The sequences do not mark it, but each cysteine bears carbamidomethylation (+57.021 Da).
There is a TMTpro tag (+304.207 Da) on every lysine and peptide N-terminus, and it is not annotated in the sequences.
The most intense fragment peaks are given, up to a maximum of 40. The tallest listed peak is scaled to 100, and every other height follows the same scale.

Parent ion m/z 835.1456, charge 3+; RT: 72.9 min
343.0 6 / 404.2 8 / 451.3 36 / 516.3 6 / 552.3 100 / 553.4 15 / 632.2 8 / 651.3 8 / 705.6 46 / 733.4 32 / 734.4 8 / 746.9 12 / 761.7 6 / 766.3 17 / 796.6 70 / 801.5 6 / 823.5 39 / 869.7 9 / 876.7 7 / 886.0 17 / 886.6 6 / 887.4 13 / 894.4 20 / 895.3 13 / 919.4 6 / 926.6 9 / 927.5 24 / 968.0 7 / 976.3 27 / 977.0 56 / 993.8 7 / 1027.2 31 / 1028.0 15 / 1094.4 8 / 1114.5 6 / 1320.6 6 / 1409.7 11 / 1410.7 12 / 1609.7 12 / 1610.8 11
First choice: VLDTPGPPTNITVQDVTK
Probability: 99%
PTMs: only the fixed ones; Backbone bonds with an ion: 11 of 17; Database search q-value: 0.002; Source protein: Titin (TTN, Q8WZ42); Organism: Homo sapiens; Precursor neutral mass: 2502.415 Da; Residues the ladder does not order: P5-G6, P7-I11, T12-V13
Fragment annotation: 552.3 is y2, 796.6 is b13-H2O^2+, 705.6 is b11^2+, 451.3 is y1, 733.4 is b4, 1027.2 is b17^2+, 976.3 is b16^2+ or y6-NH3, 927.5 is y15-H2O^2+ or b15^2+, 894.4 is y5, 886.0 is y14^2+, 766.3 is y4, 553.4 is y2 M+1, 887.4 is b6, 895.3 is y5 M+1, 1410.7 is b11 M+1, 1609.7 is b13, 746.9 is b12-H2O^2+, 1409.7 is b11, 1610.8 is b13 M+1, 869.7 is b14^2+, 632.2 is b3, 1094.4 is y7, 734.4 is b4 M+1, 651.3 is y3, 404.2 is b1, 993.8 is y16^2+

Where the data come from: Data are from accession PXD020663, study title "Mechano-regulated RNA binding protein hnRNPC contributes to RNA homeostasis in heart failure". Taxon: Homo sapiens. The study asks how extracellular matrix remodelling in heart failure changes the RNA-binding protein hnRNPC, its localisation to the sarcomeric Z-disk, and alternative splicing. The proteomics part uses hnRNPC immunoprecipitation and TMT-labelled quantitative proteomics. The digesting enzyme was trypsin. Note that the data were acquired on Orbitrap Fusion Lumos with CID fragmentation. Fragment m/z values are accurate only to about 0.5.